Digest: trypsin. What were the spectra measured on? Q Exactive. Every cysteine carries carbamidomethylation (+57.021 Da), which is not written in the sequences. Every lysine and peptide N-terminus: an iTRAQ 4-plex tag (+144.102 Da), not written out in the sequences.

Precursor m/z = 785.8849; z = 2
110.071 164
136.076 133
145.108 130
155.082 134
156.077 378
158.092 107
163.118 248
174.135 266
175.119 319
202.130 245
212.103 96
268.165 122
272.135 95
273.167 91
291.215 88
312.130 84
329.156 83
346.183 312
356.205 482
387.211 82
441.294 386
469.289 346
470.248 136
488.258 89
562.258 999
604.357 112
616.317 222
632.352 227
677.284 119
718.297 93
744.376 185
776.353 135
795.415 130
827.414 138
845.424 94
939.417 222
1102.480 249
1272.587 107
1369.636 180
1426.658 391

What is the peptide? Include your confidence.
1. GPGLYYVDSEGNR (99%)

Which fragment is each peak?
562.258 y5
356.205 b3
441.294 a4
469.289 b4
175.119 y1
346.183 y3
174.135 a1
1102.480 y9
202.130 b1
632.352 b5
939.417 y8
1369.636 y12
776.353 y7
155.082 int PG
136.076 imm. Y
145.108 whole tag
795.415 b6
268.165 int PGL
677.284 y6
604.357 a5
158.092 y1-NH3
1272.587 y11
272.135 y2-NH3
329.156 y3-NH3

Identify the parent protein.
Proteasome subunit beta type-5 (Psmb5, O55234), residues 167 to 179.

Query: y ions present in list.
y1, y3, y5, y6, y7, y8, y9, y11 and y12.

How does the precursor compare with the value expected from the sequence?
The deviation from the calculated m/z of 785.8845 is +0.5 ppm.